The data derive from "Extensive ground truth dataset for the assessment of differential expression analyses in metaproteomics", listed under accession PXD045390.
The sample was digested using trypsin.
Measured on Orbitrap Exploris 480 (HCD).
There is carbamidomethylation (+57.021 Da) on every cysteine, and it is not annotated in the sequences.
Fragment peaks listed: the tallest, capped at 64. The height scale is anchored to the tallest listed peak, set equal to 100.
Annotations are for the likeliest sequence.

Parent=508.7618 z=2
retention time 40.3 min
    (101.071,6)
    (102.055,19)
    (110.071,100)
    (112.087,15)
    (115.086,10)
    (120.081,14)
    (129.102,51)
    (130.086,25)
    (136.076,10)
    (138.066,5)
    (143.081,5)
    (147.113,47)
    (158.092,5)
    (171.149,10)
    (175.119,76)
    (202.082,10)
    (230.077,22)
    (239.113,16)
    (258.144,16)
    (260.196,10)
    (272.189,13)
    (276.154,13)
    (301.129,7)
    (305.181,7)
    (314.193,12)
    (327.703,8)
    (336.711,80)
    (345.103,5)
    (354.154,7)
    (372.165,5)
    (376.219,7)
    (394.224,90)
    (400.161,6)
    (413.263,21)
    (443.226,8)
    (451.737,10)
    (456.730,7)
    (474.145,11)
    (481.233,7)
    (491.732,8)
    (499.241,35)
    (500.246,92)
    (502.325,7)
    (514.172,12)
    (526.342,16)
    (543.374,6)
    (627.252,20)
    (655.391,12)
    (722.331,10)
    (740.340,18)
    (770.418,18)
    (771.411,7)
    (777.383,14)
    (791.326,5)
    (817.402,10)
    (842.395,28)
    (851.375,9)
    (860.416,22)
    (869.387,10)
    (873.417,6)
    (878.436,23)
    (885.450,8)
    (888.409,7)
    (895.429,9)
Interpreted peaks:
| m/z | ion |
|---|---|
| 102.055 | E immonium |
| 112.087 | R-NH3 immonium |
| 158.092 | y1-NH3+ |
| 175.119 | y1+ |
| 202.082 | a2+ |
| 230.077 | b2+ |
| 272.189 | y4++ |
| 314.193 | y2-NH3+ |
| 327.703 | y5-H2O++ |
| 336.711 | y5++ |
| 345.103 | b3+ |
| 394.224 | y6++ |
| 413.263 | y3-NH3+ |
| 443.226 | y7-NH3++ |
| 451.737 | y7++ |
| 474.145 | b4+ |
| 500.246 | parent-NH3++ |
| 526.342 | y4-NH3+ |
| 543.374 | y4+ |
| 655.391 | y5-NH3+ |
| 770.418 | y6-NH3+ |
| 842.395 | b7+ |
Suggested sequence: NDDELVRR
Certainty: 0.99
Competing matches: none
Modified residues: none
Calculated mass: 1015.5047 Da
Mass error: +4.3 ppm
Matched intensity: 48%
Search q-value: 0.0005
Precursor neutral mass: 1015.509 Da
Peptide ends: one end was not made by the enzyme
Stretches of unproven order: L5-R7